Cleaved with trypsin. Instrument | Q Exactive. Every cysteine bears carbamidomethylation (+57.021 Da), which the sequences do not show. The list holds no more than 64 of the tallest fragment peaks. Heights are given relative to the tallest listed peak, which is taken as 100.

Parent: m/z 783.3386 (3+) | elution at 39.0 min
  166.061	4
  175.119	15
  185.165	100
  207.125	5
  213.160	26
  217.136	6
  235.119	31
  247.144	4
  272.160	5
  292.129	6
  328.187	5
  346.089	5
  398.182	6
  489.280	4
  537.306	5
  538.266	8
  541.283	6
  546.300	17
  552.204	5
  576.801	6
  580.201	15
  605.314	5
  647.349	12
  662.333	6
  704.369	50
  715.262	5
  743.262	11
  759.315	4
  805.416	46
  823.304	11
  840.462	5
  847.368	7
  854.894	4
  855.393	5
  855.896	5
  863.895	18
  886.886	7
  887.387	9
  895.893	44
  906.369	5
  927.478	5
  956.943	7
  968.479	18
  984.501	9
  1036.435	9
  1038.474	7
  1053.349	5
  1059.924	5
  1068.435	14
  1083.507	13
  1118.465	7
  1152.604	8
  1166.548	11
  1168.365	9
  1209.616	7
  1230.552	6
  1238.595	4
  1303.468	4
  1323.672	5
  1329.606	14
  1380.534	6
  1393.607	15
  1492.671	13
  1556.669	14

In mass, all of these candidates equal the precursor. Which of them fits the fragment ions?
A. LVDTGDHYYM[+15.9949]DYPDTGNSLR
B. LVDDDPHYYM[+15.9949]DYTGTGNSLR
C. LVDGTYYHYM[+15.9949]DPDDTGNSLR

The answer is LVDDDPHYYM[+15.9949]DYTGTGNSLR, option B.

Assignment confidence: 90%
What each peak is: y1 at 175.119, a2 at 185.165, internal-PH-CO at 207.125, b2 at 213.160, internal-PH at 235.119, b3 at 328.187, internal-DDD at 346.089, internal-PHY at 398.182, y4 at 489.280, y5 at 546.300, y6 at 647.349, y7 at 704.369, y8 at 805.416, internal-PHYYM[+15.9949]D at 823.304, y14²⁺ at 847.368, y15-CH4SO²⁺ at 863.895, y15-H2O²⁺ at 886.886, y15-NH3²⁺ at 887.387, y15²⁺ at 895.893, y9 at 968.479, y18-CH4SO²⁺ at 1036.435, y18-NH3²⁺ at 1059.924, y18²⁺ at 1068.435, y10 at 1083.507, y11-CH4SO at 1166.548, y11 at 1230.552, y12-CH4SO at 1329.606, b11 at 1380.534, y12 at 1393.607, y13-CH4SO at 1492.671, y13 at 1556.669